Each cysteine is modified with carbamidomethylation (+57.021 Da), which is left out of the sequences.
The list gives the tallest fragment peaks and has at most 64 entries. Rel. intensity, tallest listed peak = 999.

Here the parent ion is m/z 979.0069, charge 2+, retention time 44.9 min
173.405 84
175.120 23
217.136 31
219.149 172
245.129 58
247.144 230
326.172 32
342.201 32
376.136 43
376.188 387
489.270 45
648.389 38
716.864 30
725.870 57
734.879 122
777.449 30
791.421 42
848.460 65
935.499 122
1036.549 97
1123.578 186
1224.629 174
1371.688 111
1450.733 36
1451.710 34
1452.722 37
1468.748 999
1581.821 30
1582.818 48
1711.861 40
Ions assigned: 175.12 -> y1 +R | 648.39 -> y5 | 848.46 -> y7 +AE | 935.50 -> y8 +S | 1036.55 -> y9 +T | 1123.58 -> y10 +S | 1224.63 -> y11 +T | 1371.69 -> y12 +F | 1468.75 -> y13 +P | 734.88 -> y13++ | 1581.82 -> y14 +L | 791.42 -> y14++ | 247.14 -> b2 +FV | 376.19 -> b3 +E | 489.27 -> b4 +L | 1450.73 -> y13-H2O | 1451.71 -> y13-NH3 | 725.87 -> y13-H2O++ | 219.15 -> a2 | 217.14 -> int(PF-CO) | 245.13 -> int(PF) | 342.20 -> int(VEL) | 1452.72 -> y13-NH3 M+1 | 1582.82 -> y14 M+1
Hits:
1. FVELPFTSTSAEFNVLR [99%]
Mods: none
Chemical formula: C91H137N21O27
Monoisotopic mass: 1955.9993 Da
Precursor neutral mass: 1955.999 Da
Termini: one end was not made by the enzyme
Stretches of unproven order: F1-V2, A11-E12, F13-L16

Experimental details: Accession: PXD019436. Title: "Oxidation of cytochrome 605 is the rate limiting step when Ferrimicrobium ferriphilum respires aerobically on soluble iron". Source species: Ferrimicrobium acidiphilum DSM 19497. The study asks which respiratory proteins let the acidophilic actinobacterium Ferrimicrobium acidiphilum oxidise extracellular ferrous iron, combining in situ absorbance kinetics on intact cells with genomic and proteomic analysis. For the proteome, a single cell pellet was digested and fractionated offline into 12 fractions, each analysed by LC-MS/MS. Sample details: strain: DSM 19497; material: cells. Digestion: trypsin. Instrument: Orbitrap Fusion; fragmentation: HCD.